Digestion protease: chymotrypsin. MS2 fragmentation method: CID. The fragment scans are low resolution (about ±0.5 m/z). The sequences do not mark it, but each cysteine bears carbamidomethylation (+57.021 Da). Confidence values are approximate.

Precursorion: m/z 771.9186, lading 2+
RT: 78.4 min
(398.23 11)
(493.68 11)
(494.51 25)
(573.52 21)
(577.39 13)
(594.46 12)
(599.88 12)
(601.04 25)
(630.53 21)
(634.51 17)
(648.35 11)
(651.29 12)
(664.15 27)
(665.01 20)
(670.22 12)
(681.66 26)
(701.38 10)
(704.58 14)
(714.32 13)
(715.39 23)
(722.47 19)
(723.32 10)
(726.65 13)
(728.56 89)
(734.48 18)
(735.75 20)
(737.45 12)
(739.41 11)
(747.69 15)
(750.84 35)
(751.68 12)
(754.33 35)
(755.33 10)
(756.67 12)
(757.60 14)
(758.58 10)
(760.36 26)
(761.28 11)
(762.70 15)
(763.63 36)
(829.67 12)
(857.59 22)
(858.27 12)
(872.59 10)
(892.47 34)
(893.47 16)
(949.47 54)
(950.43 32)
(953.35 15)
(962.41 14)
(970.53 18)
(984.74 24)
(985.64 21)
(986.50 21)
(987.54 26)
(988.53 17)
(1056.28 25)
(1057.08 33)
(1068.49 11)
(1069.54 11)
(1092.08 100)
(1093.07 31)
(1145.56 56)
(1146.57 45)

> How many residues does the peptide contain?
Its length is 14 residues.

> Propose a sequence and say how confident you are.
IGLNPVGPESQIRY (secure, 99%)

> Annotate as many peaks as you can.
398.23 (b4); 573.52 (y10^2); 577.39 (b6-NH3); 594.46 (b6); 630.53 (y11^2); 648.35 (y5-H2O); 651.29 (b7); 715.39 (y13^2); 892.47 (y7); 893.47 (y7 13C); 949.47 (y8); 950.43 (y8 13C); 1145.56 (y10); 1146.57 (y10 13C)